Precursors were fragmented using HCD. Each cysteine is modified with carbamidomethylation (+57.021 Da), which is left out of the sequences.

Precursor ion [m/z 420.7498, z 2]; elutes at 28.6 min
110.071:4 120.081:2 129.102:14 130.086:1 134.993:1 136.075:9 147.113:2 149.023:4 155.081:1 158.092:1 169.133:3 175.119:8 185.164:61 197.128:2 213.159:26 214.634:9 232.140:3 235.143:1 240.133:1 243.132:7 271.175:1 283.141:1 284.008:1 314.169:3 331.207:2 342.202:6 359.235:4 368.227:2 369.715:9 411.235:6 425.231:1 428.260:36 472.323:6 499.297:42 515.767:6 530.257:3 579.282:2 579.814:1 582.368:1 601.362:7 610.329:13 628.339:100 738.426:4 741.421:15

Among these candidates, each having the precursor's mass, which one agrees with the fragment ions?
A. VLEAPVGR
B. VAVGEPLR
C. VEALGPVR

Result: A, VLEAPVGR. Counting the matched b and y ions gives 10 for A, 2 for B and 5 for C.

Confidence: firm
Peaks accounted for:
m/z 175.119: y1
m/z 232.140: y2
m/z 331.207: y3
m/z 428.260: y4
m/z 214.634: y4^2+
m/z 499.297: y5
m/z 628.339: y6
m/z 741.421: y7
m/z 213.159: b2
m/z 342.202: b3
m/z 158.092: y1-NH3
m/z 411.235: y4-NH3
m/z 610.329: y6-H2O
m/z 185.164: a2
m/z 169.133: PV-CO internal
m/z 197.128: PV internal
m/z 243.132: LE internal
m/z 314.169: LEA internal